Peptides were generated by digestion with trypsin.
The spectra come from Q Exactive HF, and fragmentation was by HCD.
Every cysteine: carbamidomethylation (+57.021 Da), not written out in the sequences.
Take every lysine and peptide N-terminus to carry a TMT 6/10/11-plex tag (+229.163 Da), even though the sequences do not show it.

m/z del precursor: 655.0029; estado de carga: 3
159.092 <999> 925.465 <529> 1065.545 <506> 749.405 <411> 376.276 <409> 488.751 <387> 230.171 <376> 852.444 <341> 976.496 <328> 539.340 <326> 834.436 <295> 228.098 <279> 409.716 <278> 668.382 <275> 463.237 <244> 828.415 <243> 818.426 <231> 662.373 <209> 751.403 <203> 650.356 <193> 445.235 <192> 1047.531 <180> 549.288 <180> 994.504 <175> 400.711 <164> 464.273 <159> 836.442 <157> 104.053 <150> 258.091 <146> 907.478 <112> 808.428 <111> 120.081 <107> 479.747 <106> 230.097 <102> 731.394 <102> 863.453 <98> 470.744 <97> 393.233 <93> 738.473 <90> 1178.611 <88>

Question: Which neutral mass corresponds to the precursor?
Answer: Subtract 1.00728 from the m/z and multiply the result by 3: 1961.987 Da.

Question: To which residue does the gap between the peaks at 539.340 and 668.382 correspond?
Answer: Gap 129.042: glutamate (E), residue mass 129.043.

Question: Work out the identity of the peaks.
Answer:
ion	m/z
y1+	376.276
y2+	539.340
y3+	668.382
y4+	828.415
y5+	925.465
y5++	463.237
b1+	393.233
b2+	464.273
b3+	650.356
b4+	751.403
b5+	852.444
b5-H2O+	834.436
internal PC-CO	230.097
internal PC	258.091
Imm-W	159.092
tag ion	230.171

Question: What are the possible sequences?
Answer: YAWTTWPCEYK - 99%

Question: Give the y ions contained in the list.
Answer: y1, y2, y3, y4 and y5.

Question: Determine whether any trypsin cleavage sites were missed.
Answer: No site was missed.

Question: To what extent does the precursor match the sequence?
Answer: Theoretical m/z 654.9990; mass error +6.0 ppm.